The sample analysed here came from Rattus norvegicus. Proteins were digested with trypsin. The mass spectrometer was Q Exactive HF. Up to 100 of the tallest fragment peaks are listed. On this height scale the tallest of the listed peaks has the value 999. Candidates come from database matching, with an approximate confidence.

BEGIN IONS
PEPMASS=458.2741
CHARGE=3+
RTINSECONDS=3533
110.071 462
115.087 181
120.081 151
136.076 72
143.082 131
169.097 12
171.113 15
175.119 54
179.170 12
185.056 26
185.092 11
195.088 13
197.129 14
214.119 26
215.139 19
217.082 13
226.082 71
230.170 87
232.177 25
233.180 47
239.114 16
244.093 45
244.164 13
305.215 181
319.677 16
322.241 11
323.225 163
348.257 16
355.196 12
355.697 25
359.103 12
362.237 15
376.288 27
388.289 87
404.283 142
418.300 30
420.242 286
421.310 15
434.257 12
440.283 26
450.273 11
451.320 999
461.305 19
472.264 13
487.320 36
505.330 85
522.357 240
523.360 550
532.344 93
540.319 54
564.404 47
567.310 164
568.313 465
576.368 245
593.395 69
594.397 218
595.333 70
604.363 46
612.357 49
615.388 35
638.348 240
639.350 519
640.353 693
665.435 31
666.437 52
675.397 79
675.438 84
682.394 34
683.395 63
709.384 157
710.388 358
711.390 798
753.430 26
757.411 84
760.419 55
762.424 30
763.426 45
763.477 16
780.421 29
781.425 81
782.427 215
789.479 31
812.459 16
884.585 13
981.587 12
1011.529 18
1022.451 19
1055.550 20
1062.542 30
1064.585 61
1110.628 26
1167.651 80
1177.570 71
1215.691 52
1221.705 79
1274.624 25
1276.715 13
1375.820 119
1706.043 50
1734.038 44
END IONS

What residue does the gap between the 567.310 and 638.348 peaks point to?
Subtraction gives 71.038, which matches the residue mass of alanine (A) (71.037).

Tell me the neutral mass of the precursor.
Take the m/z, subtract 1.00728, multiply what remains by 3, and you get 1371.800 Da.

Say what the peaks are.
y1 +K[+304.2071] 451.320, y2 +A 522.357, y3 +A 593.395, b1 +[+304.2071]-D 420.242, b2 +F 567.310, b3 +A 638.348, b4 +A 709.384, b5 +A 780.421, y2-17 505.330, y3-17 576.368, y6-17 789.479, internal AAA 214.119, immonium F 120.081, whole tag 305.215

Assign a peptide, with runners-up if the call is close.
[+304.2071]-DFAAAAAK[+304.2071]
Estimated probability: 99%